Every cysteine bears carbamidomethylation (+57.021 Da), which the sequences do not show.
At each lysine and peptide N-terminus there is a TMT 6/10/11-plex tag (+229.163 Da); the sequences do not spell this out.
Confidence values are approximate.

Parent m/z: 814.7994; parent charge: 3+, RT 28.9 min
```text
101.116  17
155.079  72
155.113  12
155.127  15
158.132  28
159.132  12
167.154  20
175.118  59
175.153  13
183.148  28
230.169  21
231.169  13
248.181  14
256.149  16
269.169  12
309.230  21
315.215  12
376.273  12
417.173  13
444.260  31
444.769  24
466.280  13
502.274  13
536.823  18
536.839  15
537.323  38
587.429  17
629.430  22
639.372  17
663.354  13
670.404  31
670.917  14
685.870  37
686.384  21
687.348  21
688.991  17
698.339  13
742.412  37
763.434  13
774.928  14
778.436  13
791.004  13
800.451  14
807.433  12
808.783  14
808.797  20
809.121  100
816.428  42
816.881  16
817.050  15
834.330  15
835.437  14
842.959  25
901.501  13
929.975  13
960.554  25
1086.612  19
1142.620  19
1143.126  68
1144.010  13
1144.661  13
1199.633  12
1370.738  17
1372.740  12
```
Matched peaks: [(175.12, "y1"), (629.43, "y3"), (315.22, "y3(2+)"), (444.26, "y5(2+)"), (1370.74, "y10"), (685.87, "y10(2+)"), (742.41, "y11(2+)"), (835.44, "y13(2+)"), (587.43, "b1"), (536.82, "b6(2+)"), (670.40, "b9(2+)"), (778.44, "b11(2+)"), (842.96, "b12(2+)"), (1199.63, "y8-NH3"), (808.80, "precursor-H2O(3+)"), (809.12, "precursor-NH3(3+)"), (230.17, "whole tag")]
Peptide: KGEGELPGLTDEEKPR [almost certain, 99%]
PTMs: only the fixed ones
Elemental formula: C98[13C]12H183N24[15N]3O34
Monoisotopic mass: 2441.3734 Da
Backbone bonds with an ion: 9 of 15
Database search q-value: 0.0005
Source protein: 40S ribosomal protein S6 (HaLaN_03704, A0A699YF40)
Position in protein: 111-126
Order not fixed by the main ion series: G2-E3, G4-E5, P7-L9, T10-D11, K14-P15

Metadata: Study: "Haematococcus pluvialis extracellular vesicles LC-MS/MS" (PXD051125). The study profiles the proteins of extracellular vesicles isolated from the culture medium of the microalga Haematococcus pluvialis at three growth stages (green vegetative motile, green nonmotile, red nonmotile cyst), grown under high light and sodium acetate stress. Two biological replicates per stage were TMT-labelled, pooled, and fractionated by HPLC before LC-MS/MS. Conditions of this sample: organism: Haematococcus pluvialis; material: extracellular vesicles from culture medium; treatment: high light (350 µmol/m2/s) and sodium acetate (45 mM) stress; extract: exosome protein extraction kit, tryptic peptides; method: TMT labelling, HPLC fractionation, LC-MS/MS. The proteins underwent trypsin digestion.